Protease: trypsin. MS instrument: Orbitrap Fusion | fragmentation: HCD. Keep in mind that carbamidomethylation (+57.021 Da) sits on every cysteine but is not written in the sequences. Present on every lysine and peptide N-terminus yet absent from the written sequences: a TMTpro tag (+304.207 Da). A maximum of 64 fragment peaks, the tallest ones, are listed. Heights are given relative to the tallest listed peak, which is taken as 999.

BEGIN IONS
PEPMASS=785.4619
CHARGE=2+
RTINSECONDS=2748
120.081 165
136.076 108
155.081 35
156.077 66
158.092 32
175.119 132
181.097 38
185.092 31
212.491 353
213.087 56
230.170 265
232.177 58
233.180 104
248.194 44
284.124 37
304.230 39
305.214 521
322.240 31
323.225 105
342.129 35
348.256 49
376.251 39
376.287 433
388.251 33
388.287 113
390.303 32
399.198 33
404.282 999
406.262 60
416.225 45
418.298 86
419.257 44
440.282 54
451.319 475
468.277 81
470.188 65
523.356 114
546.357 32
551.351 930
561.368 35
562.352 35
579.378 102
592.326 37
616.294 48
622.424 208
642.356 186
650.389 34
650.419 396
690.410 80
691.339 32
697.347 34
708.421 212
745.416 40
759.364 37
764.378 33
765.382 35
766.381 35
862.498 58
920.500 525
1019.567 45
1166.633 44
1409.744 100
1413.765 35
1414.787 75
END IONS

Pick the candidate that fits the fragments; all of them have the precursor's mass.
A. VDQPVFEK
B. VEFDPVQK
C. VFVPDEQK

The answer is C, VFVPDEQK. Looking at matched b and y ions, we get 3 for A, 5 for B and 10 for C.

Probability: 0.99
Annotated peaks: y1 = 451.319, y2 = 579.378, y3 = 708.421, y5 = 920.500, y6 = 1019.567, y7 = 1166.633, b1 = 404.282, b2 = 551.351, b3 = 650.419, b5 = 862.498, y2-H2O = 561.368, y2-NH3 = 562.352, y3-H2O = 690.410, a1 = 376.287, a2 = 523.356, a3 = 622.424, int(PD-CO) = 185.092, int(PD) = 213.087, int(PDE) = 342.129, int(PDEQ) = 470.188, imm F = 120.081, intact tag = 305.214